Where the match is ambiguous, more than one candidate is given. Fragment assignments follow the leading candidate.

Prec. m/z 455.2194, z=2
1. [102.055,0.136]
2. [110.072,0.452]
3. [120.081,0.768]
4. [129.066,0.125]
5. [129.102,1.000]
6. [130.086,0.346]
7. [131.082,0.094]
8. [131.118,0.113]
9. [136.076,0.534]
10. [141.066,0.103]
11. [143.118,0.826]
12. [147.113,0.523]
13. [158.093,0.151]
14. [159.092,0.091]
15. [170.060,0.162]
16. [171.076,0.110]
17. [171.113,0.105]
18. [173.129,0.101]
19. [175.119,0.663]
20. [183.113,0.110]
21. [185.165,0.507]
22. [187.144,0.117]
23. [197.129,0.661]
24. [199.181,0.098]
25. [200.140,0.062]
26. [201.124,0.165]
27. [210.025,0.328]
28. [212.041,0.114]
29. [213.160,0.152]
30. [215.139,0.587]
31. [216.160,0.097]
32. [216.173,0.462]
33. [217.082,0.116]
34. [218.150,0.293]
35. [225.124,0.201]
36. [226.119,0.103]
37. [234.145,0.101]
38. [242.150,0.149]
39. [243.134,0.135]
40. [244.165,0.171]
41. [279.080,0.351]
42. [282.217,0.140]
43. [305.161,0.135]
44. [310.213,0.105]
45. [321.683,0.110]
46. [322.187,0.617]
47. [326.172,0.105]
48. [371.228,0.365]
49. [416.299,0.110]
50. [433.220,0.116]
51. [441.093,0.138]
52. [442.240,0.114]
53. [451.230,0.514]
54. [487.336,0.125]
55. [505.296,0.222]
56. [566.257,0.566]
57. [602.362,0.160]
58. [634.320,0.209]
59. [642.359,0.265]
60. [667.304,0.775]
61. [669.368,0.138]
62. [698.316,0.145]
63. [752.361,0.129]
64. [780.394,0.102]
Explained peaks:
  102.055 a1+
  120.081 immonium F
  158.093 y1-NH3+
  175.119 y1+
  215.139 a2+
  225.124 b2-H2O+
  243.134 b2+
  305.161 y2-NH3+
  322.187 y2+
  326.172 b3-H2O+
  433.220 y3-H2O+
  451.230 y3+
  566.257 y4+
  667.304 y5+
  780.394 y6+
Rank 1: ELTDEFR, probability 99%
Mods: none | Molecular formula: C39H60N10O15 | Theoretical neutral mass: 908.4240 Da | Measured neutral mass: 908.424 Da | Residues the ladder does not order: none

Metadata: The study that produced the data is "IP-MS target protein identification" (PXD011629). Antibody cross-linked to CNBr-activated Sepharose 4B, pull-down from membrane or nuclear extracts; target band excised from Coomassie-stained SDS-PAGE, in-gel digested; LC-MS/MS on Q Exactive or LTQ Orbitrap Velos. Recorded for this sample: material: SDS-PAGE gel band of immunoprecipitate; treatment: immunoprecipitation with monoclonal antibody; extract: antibody pull-down, in-gel digest. Digested with trypsin. Method used for fragmentation: HCD.